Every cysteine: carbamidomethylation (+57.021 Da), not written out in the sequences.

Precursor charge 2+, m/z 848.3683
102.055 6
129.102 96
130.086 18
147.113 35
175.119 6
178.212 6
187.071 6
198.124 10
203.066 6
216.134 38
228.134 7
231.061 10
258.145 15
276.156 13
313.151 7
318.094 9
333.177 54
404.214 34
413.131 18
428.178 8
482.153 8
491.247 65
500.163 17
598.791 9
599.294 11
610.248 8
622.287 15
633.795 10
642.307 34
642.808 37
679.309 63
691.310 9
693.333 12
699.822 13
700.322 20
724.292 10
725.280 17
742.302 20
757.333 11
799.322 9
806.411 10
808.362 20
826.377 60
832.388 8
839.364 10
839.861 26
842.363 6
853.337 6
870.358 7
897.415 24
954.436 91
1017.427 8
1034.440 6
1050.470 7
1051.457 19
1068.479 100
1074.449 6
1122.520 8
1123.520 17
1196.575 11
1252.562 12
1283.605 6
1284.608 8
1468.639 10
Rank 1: (pyro)-QAN(deam)DSKNGAFGMSAGEK, tentative / (pyro)-Q(deam)ANDSKNGAFGMSAGEK, speculative
Measured neutral mass: 1694.722 Da
Peak labels under the best match:
  102.055 E immonium
  129.102 y(1)-H2O
  130.086 y(1)-NH3
  147.113 y(1)
  187.071 AN(deam) internal
  198.124 SK-H2O internal
  203.066 DS internal
  216.134 SK internal
  231.061 N(deam)D internal
  258.145 y(2)-H2O
  276.156 y(2)
  318.094 N(deam)DS internal
  333.177 y(3)
  404.214 y(4)
  413.131 b(4)
  482.153 b(5)-H2O
  491.247 y(5)
  500.163 b(5)
  598.791 y(12)++
  599.294 y(12)++ isotope
  610.248 b(6)-H2O
  622.287 y(6)
  633.795 y(13)-NH3++
  642.307 y(13)++
  642.808 y(13)++ isotope
  679.309 y(7)
  691.310 y(14)-NH3++
  699.822 y(14)++
  700.322 y(14)++ isotope
  724.292 b(7)-H2O
  725.280 b(7)-NH3
  742.302 b(7)
  757.333 y(15)++
  799.322 b(8)
  808.362 y(8)-H2O
  826.377 y(8)
  839.364 precursor-H2O++
  839.861 precursor-NH3++
  842.363 a(9)
  853.337 b(9)-NH3
  870.358 b(9)
  897.415 y(9)
  954.436 y(10)
  1017.427 b(10)
  1050.470 y(11)-H2O
  1051.457 y(11)-NH3
  1068.479 y(11)
  1074.449 b(11)
  1196.575 y(12)
  1283.605 y(13)
  1284.608 y(13) isotope

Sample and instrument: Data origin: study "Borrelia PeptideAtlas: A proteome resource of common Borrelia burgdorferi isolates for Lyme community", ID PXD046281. Taxonomy: Borreliella burgdorferi.